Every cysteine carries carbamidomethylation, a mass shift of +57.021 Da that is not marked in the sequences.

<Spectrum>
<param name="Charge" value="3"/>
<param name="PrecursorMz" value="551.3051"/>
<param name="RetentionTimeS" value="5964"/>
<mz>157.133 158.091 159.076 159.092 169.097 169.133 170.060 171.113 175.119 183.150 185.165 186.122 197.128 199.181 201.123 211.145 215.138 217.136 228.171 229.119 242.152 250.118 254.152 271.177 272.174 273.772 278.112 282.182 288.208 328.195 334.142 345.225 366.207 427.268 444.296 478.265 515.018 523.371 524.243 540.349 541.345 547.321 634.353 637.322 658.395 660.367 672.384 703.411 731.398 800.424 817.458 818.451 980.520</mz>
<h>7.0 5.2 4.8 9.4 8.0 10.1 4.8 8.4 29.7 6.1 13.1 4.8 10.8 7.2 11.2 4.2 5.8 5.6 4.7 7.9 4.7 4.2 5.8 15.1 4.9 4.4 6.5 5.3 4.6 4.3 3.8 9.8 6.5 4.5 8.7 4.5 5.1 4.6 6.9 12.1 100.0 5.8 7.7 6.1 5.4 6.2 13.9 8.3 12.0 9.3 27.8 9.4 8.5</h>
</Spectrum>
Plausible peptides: {"KLGAGIYNYMPVGLR": "very strong"}
Chemical formula: C76H122N20O19S | Mass error: +1.1 ppm | Bonds covered: 10 of 14 | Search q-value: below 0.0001 | Protein: Proline--tRNA ligase (proS, Q1LIQ4) | Position in protein: 34-48 | Neutral mass: 1650.893 Da
What each peak is:
158.091,y1-NH3
169.133,int(PV-CO)
171.113,int(LG)
175.119,y1
197.128,int(PV)
242.152,int(LGA)
250.118,int(YN-CO)
254.152,int(PVG)
271.177,y5++
278.112,int(YN)
282.182,b3-NH3
288.208,y2
328.195,y3-NH3
345.225,y3
427.268,b5
444.296,y4
540.349,b6
541.345,y5
672.384,y6
703.411,b7
800.424,b8-NH3
817.458,b8
980.520,b9

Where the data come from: organism=Cupriavidus metallidurans CH34. Experimental condition: medium: Tris-buffered mineral salt medium with sodium gluconate. The protease here was trypsin. Acquired on Orbitrap Exploris 480 with HCD.